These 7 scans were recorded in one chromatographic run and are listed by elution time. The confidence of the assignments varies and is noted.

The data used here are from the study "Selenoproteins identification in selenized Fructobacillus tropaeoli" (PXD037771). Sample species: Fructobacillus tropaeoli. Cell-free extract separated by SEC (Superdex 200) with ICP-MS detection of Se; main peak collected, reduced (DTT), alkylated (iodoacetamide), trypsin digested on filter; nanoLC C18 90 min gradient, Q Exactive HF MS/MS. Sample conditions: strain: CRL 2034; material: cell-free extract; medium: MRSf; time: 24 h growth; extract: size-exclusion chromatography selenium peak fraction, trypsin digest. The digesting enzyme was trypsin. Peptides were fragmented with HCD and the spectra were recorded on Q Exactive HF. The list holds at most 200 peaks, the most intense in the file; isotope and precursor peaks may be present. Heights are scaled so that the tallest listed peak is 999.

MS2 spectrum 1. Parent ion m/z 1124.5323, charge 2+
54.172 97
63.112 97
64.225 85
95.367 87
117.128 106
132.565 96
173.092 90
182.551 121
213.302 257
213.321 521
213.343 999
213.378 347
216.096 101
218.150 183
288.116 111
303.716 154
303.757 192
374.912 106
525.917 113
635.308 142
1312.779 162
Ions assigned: none
Likeliest peptide: none found

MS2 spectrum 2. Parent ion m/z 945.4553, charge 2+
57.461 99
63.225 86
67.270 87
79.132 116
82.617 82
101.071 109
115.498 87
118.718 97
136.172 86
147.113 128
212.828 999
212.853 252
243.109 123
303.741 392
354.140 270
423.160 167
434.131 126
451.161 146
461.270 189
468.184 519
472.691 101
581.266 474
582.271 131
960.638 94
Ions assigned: y1 (147.113), y4 (461.270), b3 (354.140), b4 (468.184), b5 (581.266), b4-17 (451.161), imm. Q (101.071), b5+i (582.271)
Likeliest peptide: (-17.03)-QNQNLATAYQDAQTNVK (highly likely)

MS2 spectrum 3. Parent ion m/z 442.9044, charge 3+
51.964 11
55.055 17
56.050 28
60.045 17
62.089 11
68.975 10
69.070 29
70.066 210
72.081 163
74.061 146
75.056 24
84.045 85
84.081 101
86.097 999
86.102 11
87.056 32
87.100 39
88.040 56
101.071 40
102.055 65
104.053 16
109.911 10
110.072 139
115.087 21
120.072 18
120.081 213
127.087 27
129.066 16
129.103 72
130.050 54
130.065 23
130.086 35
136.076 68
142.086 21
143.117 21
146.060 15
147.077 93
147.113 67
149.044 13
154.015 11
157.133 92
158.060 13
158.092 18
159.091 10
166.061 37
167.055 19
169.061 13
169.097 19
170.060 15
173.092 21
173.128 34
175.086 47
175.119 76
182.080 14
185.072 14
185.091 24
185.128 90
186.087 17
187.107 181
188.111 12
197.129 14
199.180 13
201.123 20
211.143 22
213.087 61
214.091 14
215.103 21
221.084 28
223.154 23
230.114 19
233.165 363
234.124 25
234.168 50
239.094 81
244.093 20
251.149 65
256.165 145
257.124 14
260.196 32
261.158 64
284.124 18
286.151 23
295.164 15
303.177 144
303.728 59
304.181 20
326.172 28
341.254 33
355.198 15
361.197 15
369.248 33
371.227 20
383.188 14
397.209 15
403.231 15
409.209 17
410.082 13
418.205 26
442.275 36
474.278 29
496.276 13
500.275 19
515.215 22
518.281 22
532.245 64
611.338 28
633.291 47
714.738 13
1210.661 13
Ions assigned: y1 (175.119), y2 (303.177), y3 (418.205), y4 (532.245), y5 (633.291), b2 (185.128), b3 (256.165), b4 (369.248), y1-17 (158.092), y2-17 (286.151), y4-17 (515.215), a2 (157.133), a4 (341.254), internal LPD (326.172), internal ALPD (397.209), imm. P (70.066), imm. T (74.061), imm. Q-17 (84.045), imm. L/I (86.097), imm. N (87.056), imm. D (88.040), imm. Q (101.071), imm. L/I+i (87.100), y2+i (304.181)
Likeliest peptide: IAALPDLTNDQR (almost certain)

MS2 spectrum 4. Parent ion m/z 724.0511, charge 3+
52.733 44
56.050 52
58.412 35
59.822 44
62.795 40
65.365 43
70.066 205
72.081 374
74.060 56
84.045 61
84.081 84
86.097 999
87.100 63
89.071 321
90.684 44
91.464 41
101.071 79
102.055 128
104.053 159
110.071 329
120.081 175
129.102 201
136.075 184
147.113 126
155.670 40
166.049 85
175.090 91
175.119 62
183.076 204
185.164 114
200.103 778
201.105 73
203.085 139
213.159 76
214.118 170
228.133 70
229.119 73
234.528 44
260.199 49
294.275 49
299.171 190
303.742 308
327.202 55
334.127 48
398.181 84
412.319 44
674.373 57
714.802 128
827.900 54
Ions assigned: none
Likeliest peptide: unknown

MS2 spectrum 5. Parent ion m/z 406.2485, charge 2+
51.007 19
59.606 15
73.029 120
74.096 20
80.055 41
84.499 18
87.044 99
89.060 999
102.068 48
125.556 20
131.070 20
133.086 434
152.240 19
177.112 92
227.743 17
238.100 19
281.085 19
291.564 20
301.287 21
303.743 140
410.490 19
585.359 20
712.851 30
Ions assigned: none
Likeliest peptide: unassigned

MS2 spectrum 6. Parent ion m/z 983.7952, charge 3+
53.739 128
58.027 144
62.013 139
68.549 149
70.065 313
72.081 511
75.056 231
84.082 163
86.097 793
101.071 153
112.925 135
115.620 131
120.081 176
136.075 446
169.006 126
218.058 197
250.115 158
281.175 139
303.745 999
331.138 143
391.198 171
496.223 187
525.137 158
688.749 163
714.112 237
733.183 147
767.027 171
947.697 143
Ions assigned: none
Likeliest peptide: no reliable match

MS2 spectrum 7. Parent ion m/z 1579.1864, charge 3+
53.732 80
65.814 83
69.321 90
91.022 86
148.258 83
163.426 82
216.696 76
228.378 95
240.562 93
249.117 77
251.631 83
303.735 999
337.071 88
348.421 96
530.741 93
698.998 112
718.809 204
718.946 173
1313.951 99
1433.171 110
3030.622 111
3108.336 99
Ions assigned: none
Likeliest peptide: no peptide assigned